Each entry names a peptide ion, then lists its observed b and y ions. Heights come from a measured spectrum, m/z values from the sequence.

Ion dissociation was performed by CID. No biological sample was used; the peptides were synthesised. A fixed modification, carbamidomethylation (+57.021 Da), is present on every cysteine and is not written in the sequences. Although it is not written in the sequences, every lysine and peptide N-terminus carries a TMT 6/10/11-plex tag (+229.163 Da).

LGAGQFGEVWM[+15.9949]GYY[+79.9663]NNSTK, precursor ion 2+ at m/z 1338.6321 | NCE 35
376.276 20 y1
400.276 20 b2
471.313 60 b3
477.323 40 y2
528.334 80 b4
564.355 70 y3
656.393 180 b5
678.398 110 y4
701.799 30 y9 2+
792.441 90 y5
794.839 30 y10 2+
803.461 160 b6
860.483 90 b7
937.405 10 y13 2+
989.525 410 b8
1010.939 30 y14 2+
1035.471 110 y6
1088.594 509 b9
1103.479 30 y16 2+
1138.998 30 y17 2+
1167.509 120 y18 2+
1198.534 80 y7
1255.556 500 y8
1274.673 999 b10
1402.591 130 y9
1421.708 200 b11
1478.730 50 b12
1588.670 240 y10
1641.793 70 b13
1687.739 100 y11
1816.781 20 y12
1873.803 100 y13
1884.823 30 b14
1998.866 30 b15

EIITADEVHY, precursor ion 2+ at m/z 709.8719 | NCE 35
319.140 250 y2
418.208 60 y3
472.297 60 b2
530.769 10 y9 2+
547.251 80 y4
585.381 50 b3
619.335 999 b9 2+
662.278 20 y5
686.429 60 b4
733.315 10 y6
757.466 50 b5
834.363 20 y7
872.493 240 b6
947.447 20 y8
1001.535 350 b7
1100.604 829 b8

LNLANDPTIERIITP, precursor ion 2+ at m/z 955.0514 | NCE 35
343.254 30 b1
457.297 50 b2
570.381 50 b3
599.388 40 y5
641.418 50 b4
728.430 20 y6
733.912 80 b11 2+
755.461 40 b5
790.454 100 b12 2+
841.514 20 y7
846.996 270 b13 2+
870.488 999 b6
897.520 270 b14 2+
942.562 30 y8
1039.615 849 y9
1068.589 10 b8
1154.642 20 y10
1181.673 20 b9
1268.684 30 y11
1310.715 30 b10
1339.722 40 y12
1452.806 20 y13
1566.849 30 y14

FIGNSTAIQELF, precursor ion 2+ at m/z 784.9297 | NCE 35
279.170 42 y2
377.239 125 b1
408.213 83 y3
490.323 167 b2
536.271 291 y4
649.356 125 y5
661.387 83 b4
720.393 83 y6
748.419 125 b5
821.440 83 y7
849.467 125 b6
920.504 375 b7
1033.588 999 b8
1079.537 83 y10
1161.646 250 b9
1192.621 42 y11
1290.689 250 b10

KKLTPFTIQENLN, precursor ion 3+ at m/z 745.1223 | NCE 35
529.389 53 b3 2+
579.913 316 b4 2+
617.289 26 y5
730.373 53 y6
752.497 210 b7 2+
809.039 631 b8 2+
873.068 710 b9 2+
937.590 605 b10 2+
994.611 999 b11 2+
1051.153 210 b12 2+
1075.542 26 y9

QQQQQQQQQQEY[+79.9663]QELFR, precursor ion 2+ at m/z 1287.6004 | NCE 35
358.229 50 b1
435.271 200 y3
486.287 320 b2
564.314 170 y4
596.755 30 y8 2+
614.346 460 b3
660.785 20 y9 2+
692.373 230 y5
724.814 60 y10 2+
742.405 629 b4
852.872 50 y12 2+
870.463 799 b5
935.402 709 y6
980.931 60 y14 2+
998.522 959 b6
1044.960 40 y15 2+
1064.445 280 y7
1108.990 100 y16 2+
1126.580 849 b7
1192.503 40 y8
1254.639 999 b8
1320.562 10 y9
1382.697 709 b9
1448.621 30 y10
1510.756 430 b10
1576.679 20 y11
1639.799 649 b11
1704.738 20 y12
1832.796 10 y13
1882.828 140 b12

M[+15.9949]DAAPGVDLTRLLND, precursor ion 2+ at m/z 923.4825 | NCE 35
377.206 36 b1
474.256 24 y4
492.233 325 b2
529.796 12 y9 2+
558.306 12 y10 2+
563.270 156 b3
606.833 72 y11 2+
630.357 72 y5
634.307 470 b4
642.351 48 y12 2+
677.870 24 y13 2+
686.858 48 b11 2+
731.405 84 y6
735.383 120 y14 2+
743.400 144 b12 2+
788.381 48 b6
799.942 361 b13 2+
844.489 999 y7
856.964 541 b14 2+
887.449 205 b7
959.516 120 y8
1002.476 493 b8
1058.584 36 y9
1115.560 108 b9
1212.658 795 y11
1216.608 24 b10
1283.695 180 y12
1354.733 842 y13
1469.759 144 y14
1598.877 48 b13

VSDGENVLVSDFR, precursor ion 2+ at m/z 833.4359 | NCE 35
322.187 799 y2
329.239 100 b1
416.271 70 b2
437.214 10 y3
524.246 40 y4
531.298 719 b3
588.319 30 b4
623.315 50 y5
717.362 130 b5
736.399 80 y6
930.473 200 b7
949.510 120 y8
1043.557 200 b8
1078.553 20 y9
1135.574 749 y10
1142.625 220 b9
1229.657 40 b10
1250.601 50 y11
1337.633 230 y12
1344.684 999 b11
1491.753 50 b12

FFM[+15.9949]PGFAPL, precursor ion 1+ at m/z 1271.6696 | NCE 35
377.239 10 b1
524.307 90 b2
601.334 60 y6
671.342 240 b3
748.370 10 y7
825.417 30 b5
972.485 310 b6
1043.522 999 b7
1140.575 30 b8

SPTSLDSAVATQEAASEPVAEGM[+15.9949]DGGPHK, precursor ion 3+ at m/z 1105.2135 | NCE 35
317.202 44 b1
362.719 118 y5 2+
376.276 220 y1
414.255 59 b2
420.232 59 y6 2+
493.750 15 y7 2+
513.335 73 y2
515.303 162 b3
522.261 132 y8 2+
586.782 88 y9 2+
602.335 88 b4
610.387 206 y3
622.301 118 y10 2+
667.409 59 y4
671.835 15 y11 2+
715.419 103 b5
720.361 661 y12 2+
724.430 573 y5
784.882 132 y13 2+
828.398 206 y14 2+
830.446 411 b6
839.457 206 y6
863.917 118 y15 2+
899.436 15 y16 2+
917.478 147 b7
963.957 73 y17 2+
986.493 29 y7
988.515 264 b8
1043.514 323 y8
1078.510 264 y19 2+
1087.583 999 b9
1114.029 29 y20 2+
1158.620 411 b10
1163.563 118 y21 2+
1172.557 176 y9
1242.597 206 y23 2+
1243.594 191 y10
1259.668 264 b11
1342.662 29 y11
1387.727 88 b12
1400.169 44 y26 2+
1439.715 984 y12
1450.693 59 y27 2+
1469.682 250 b28 2+
1499.219 162 y28 2+
1516.769 162 b13
1568.758 132 y13
1587.806 162 b14
1655.790 147 y14
1658.844 264 b15
1726.827 29 y15
1745.875 147 b16
1797.864 29 y16
1874.918 338 b17

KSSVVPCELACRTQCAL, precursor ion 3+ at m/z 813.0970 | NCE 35
294.218 13 b1 2+
337.734 40 b2 2+
363.170 40 y3
381.250 320 b3 2+
430.784 666 b4 2+
480.318 786 b5 2+
491.228 13 y4
528.845 40 b6 2+
546.768 13 y9 2+
587.428 53 b1
608.860 93 b7 2+
673.381 413 b8 2+
674.460 173 b2
691.305 40 y11 2+
729.923 333 b9 2+
739.831 586 y12 2+
748.377 160 y6
761.492 53 b3
765.442 253 b10 2+
789.365 40 y13 2+
845.457 67 b11 2+
860.561 293 b4
908.408 240 y7
923.508 120 b12 2+
959.629 999 b5
974.031 120 b13 2+
979.445 306 y8
1038.061 413 b14 2+
1092.529 173 y9
1118.076 67 b15 2+
1153.595 80 b16 2+
1221.571 93 y10
1345.755 13 b8
1381.602 53 y11
1478.655 506 y12
1577.723 27 y13

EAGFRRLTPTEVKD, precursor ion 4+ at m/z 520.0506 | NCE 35
316.186 60 b6 3+
353.880 10 b7 3+
359.213 210 b1
360.210 70 y4 2+
387.563 80 b8 3+
395.724 20 b5 2+
410.734 20 y5 2+
419.914 20 b9 3+
429.921 20 y9 3+
430.250 30 b2
453.596 100 b10 3+
459.261 50 y6 2+
473.775 60 b6 2+
481.954 140 y10 3+
487.271 929 b3
491.303 599 y2
496.610 190 b11 3+
509.785 999 y7 2+
529.633 170 b12 3+
530.977 40 y11 3+
549.984 10 y12 3+
566.327 10 y8 2+
573.663 719 y13 3+
590.371 230 y3
629.367 40 b9 2+
634.340 160 b4
644.377 30 y9 2+
648.719 20 b13 3+
679.891 10 b10 2+
719.414 80 y4
722.428 30 y10 2+
744.412 100 b11 2+
793.946 30 b12 2+
820.461 20 y5
917.514 40 y6